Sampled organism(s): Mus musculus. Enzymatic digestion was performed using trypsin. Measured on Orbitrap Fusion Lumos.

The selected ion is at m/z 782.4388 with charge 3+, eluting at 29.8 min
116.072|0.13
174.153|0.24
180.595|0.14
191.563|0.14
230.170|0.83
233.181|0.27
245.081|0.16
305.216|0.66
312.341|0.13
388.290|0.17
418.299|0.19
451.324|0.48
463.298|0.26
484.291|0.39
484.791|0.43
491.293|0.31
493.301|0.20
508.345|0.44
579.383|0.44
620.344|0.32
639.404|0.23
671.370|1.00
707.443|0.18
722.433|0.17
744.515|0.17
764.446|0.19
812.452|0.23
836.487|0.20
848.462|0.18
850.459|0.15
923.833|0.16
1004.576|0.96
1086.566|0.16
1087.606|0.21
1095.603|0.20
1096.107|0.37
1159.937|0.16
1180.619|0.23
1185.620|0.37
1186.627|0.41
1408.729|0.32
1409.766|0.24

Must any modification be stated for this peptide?
Yes: a TMTpro tag on the N-terminus, a TMTpro tag on K5 and a TMTpro tag on K13.

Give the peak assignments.
y1 +K(tmtpro) at 451.324; y2 +G at 508.345; y3 +A at 579.383; y4 +Q at 707.443; y5 +E at 836.487; y7 +PA at 1004.576; b1 +(tmtpro)-W at 491.293; b2 +E at 620.344; b6 2+ at 671.370; a1 at 463.298; whole tag at 305.216

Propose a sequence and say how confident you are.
{"(tmtpro)-WESSK(tmtpro)DPAEQAGK(tmtpro)": "99%"}

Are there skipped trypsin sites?
Missed cleavages: 1; C-terminal to K5.